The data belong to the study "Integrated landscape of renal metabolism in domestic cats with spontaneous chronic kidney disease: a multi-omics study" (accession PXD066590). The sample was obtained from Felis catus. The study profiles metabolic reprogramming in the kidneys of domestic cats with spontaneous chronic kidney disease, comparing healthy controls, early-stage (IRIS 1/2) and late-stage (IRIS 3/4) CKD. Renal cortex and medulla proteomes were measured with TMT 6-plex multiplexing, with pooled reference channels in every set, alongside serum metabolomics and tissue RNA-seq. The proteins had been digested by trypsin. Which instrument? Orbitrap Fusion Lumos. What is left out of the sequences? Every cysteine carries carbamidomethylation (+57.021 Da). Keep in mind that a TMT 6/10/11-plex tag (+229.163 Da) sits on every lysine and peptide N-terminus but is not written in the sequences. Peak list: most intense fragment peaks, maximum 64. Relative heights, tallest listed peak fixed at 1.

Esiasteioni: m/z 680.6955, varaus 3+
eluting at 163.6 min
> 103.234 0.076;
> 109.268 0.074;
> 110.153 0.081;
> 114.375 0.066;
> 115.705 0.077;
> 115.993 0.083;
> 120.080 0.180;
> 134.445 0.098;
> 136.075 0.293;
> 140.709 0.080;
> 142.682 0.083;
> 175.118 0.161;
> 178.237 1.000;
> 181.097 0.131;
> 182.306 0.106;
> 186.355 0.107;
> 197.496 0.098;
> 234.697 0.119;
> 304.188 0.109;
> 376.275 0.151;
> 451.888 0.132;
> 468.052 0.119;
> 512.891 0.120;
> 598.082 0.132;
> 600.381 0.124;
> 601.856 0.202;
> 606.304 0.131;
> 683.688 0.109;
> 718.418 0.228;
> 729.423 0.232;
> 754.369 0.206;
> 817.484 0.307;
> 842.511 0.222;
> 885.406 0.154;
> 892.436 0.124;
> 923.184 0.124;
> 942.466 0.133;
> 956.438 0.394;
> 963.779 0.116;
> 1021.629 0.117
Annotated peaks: immonium F at 120.080 | y1+ at 175.118 | y5+ at 600.381 | y6+ at 729.423 | b4+ at 754.369 | y7+ at 842.511 | b5+ at 885.406 | b6-CH4SO+ at 892.436 | b6+ at 956.438
Peptide: M(ox)FETMAIEIEQLLAR
Confidence: confident
PTMs: oxidation on M1
Precursor mass error: +0.6 ppm
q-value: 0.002
From protein: Golgi SNAP receptor complex member 1 (GOSR1, A0ABI8A7X1)
Residues: 74-88